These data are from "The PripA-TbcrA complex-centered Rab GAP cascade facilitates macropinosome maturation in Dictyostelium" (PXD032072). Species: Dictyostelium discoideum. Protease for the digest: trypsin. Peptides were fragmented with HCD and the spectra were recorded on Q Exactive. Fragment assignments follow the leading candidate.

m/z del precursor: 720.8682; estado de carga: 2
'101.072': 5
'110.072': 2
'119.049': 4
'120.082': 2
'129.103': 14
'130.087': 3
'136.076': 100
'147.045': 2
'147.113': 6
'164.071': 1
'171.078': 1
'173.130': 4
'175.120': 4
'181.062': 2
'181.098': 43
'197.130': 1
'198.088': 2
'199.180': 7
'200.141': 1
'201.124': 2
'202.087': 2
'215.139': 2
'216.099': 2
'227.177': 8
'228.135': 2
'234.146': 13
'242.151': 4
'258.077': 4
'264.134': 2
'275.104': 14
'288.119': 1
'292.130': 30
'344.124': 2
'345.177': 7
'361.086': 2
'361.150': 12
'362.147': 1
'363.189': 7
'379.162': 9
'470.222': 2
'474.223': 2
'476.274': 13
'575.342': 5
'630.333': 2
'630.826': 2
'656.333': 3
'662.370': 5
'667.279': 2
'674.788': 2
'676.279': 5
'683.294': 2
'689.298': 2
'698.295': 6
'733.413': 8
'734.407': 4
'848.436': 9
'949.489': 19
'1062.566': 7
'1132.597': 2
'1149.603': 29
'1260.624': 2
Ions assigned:
147.11 y1
234.15 y2
363.19 y3
476.27 y4
575.34 y5
662.37 y6
733.41 y7
848.44 y8
949.49 y9
1062.57 y10
1149.60 y11
292.13 b2
379.16 b3
129.10 y1-H2O
130.09 y1-NH3
345.18 y3-H2O
1260.62 y12-NH3
630.33 y12-H2O++
630.83 y12-NH3++
275.10 b2-NH3
361.15 b3-H2O
264.13 a2
173.13 int. SL-CO
197.13 int. LT-H2O
198.09 int. QS-H2O
201.12 int. SL
215.14 int. LT
216.10 int. QS
288.12 int. TDA
101.07 imm Q
136.08 imm Y
First choice: YQSLTDASVLESK
ID confidence: 99%
Modified residues: none
Calculated mass: 1439.7144 Da
Explained intensity: 73%
Backbone bonds with an ion: 11 of 12
Observed mass: 1439.722 Da
Order taken from the database: Y1-Q2